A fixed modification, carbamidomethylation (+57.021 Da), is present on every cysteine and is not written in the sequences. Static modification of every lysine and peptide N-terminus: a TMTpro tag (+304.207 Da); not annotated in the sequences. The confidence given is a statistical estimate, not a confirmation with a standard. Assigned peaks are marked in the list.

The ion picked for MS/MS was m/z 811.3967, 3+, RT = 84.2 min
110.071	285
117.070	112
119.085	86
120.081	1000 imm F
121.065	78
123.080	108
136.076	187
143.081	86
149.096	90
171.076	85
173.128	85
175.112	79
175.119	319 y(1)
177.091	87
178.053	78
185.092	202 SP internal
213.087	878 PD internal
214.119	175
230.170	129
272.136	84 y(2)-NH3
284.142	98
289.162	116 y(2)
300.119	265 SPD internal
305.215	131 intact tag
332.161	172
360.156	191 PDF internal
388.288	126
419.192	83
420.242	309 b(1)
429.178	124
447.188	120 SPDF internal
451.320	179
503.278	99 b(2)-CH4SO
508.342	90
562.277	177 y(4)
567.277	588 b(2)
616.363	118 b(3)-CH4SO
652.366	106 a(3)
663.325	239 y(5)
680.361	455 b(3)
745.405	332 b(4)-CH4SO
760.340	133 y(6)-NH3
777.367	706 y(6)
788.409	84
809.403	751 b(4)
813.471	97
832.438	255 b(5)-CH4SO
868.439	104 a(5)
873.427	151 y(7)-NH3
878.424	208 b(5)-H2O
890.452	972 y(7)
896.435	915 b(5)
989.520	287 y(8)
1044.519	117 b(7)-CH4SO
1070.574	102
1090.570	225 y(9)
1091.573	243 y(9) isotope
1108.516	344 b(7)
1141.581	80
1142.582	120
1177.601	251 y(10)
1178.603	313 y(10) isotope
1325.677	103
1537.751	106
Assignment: DM(ox)LESPDFSTVLNTCLNR
Assignment confidence: high
Mass error: -0.1 ppm
Matched intensity: 78%
Bonds covered: 15 of 17
Source protein: Peroxisomal biogenesis factor 3 (Pex3, Q9QXY9)
Protein positions: 268-285
Protein's organism: Mus musculus
Order not shown by the fragments: P6-D7, C15-L16

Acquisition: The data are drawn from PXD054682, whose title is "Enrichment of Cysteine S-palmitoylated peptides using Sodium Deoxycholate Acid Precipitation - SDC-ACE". The study's record names Acyrthosiphon pisum and Mus musculus. The sample: material: tissue membrane protein fraction (pooled TMT mix of six tissues); tmt channels: kidney, heart, brain, liver, brown adipose tissue, white adipose tissue (2 replicates each), tissue mixture; extract: SDC-ACE enriched de-palmitoylated peptides; method: TMTpro labelling, high pH RP fractionation, Orbitrap Exploris 480, HCD; fraction: high pH fraction 04. The protein sample was treated with trypsin for digestion. Dissociation method: HCD.